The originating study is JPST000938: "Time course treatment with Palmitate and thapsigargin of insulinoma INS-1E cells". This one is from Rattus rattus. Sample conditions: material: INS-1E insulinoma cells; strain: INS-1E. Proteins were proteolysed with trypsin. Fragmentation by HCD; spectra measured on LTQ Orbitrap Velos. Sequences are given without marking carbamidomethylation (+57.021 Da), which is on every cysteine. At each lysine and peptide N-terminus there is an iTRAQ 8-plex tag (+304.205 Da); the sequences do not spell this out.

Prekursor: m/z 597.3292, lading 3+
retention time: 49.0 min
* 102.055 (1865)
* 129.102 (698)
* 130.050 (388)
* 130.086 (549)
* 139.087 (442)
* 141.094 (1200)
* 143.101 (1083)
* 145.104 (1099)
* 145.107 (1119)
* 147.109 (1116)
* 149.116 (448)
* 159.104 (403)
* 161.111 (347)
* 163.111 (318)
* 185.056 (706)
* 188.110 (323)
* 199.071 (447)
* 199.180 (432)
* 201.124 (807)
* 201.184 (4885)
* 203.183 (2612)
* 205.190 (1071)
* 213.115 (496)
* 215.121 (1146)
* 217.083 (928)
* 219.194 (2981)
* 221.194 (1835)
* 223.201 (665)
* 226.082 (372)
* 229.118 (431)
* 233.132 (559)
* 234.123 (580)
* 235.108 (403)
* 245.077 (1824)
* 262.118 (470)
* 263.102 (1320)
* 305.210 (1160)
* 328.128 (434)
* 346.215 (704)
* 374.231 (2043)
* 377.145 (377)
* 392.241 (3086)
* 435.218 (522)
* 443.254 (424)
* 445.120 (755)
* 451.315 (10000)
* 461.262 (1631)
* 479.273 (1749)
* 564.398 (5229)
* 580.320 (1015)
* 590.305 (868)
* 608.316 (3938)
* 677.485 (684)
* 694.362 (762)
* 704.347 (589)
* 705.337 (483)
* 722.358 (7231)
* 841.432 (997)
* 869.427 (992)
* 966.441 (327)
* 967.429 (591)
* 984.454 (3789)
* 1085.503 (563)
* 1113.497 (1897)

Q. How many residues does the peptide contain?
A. Peptide length = 10 residues.

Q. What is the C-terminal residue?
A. Lysine, i.e. K.

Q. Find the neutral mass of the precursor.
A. 1788.966 Da, the result of (m/z minus 1.00728) times 3.

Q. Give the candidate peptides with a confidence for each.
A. SSENFDELLK
Conf.: 0.99
Other candidates: none close

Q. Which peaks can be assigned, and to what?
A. 102.055 Imm-E, 199.071 int(SE-H2O), 217.083 int(SE), 234.123 int(NF-CO), 235.108 int(FD-CO), 245.077 int(DE), 262.118 int(NF), 263.102 int(FD), 305.210 cleaved tag, 377.145 int(NFD), 392.241 b1, 451.315 y1, 461.262 b2-H2O, 479.273 b2, 564.398 y2, 580.320 a3, 590.305 b3-H2O, 608.316 b3, 677.485 y3, 694.362 a4, 704.347 b4-H2O, 705.337 b4-NH3, 722.358 b4, 841.432 a5, 869.427 b5, 966.441 b6-H2O, 967.429 b6-NH3, 984.454 b6, 1085.503 a7, 1113.497 b7

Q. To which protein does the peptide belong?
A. Cellular retinoic acid-binding protein 1 (Crabp1, P62966, Rattus norvegicus), residues 12 to 21.

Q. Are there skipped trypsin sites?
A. Missed cleavages: none.

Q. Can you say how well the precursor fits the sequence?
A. Theoretical m/z 597.3312; mass error -3.4 ppm.

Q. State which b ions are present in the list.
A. b1, b2, b3, b4, b5, b6 and b7.